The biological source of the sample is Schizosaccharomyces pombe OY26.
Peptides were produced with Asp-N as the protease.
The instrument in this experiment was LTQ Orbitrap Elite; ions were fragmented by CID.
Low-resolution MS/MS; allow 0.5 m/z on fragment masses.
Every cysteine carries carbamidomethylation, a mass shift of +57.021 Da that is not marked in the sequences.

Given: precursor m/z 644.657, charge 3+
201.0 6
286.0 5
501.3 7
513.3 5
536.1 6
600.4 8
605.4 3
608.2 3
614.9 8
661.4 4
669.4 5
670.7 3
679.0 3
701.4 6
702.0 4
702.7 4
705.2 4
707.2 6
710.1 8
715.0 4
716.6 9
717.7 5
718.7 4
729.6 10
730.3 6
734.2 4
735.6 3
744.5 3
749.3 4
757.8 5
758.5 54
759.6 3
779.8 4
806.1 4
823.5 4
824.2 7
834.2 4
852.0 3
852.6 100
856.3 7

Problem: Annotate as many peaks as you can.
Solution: 201.0: a(2), 286.0: b(3), 501.3: y(5), 513.3: b(6)-H2O, 614.9: b(17)+++, 701.4: y(12)++, 716.6: b(13)++, 729.6: y(13)++, 758.5: y(14)++, 852.6: y(16)++

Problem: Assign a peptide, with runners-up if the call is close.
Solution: DIGMGGMAEWRNIVGRVA (99%)